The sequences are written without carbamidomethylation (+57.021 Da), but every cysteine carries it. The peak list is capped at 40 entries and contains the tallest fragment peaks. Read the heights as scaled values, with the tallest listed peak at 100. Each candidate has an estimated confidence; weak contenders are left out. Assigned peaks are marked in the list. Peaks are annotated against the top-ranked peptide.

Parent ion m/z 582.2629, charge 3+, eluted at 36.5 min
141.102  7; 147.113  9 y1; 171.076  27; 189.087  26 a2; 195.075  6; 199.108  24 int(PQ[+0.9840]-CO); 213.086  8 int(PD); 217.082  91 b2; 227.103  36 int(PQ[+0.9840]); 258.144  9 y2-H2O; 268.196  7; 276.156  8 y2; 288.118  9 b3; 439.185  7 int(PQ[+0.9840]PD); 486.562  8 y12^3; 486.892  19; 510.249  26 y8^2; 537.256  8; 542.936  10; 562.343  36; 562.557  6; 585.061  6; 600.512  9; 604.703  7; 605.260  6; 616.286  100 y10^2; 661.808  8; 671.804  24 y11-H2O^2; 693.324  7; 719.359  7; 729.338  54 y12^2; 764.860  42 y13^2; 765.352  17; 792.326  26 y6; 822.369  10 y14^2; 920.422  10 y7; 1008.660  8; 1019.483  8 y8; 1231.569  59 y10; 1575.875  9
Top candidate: TDAPQ[+0.9840]PDVKEEEEEK 99%
Modifications: deamidation on Q5
Molecular formula: C72H113N17O33
Calculated monoisotopic mass: 1743.7687 Da
Bond coverage: 9 of 14
Protein: Calnexin (CANX, P27824)
Protein positions: 517-531
Measured neutral mass: 1743.767 Da

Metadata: The specimen is from Homo sapiens. Sample conditions: strain: NB4; material: cells; medium: RPMI-1640; method: label-free nanoLC-MS/MS, Q Exactive, Top10 HCD. Peptides were produced with trypsin as the protease. The technique used to fragment the peptides was HCD.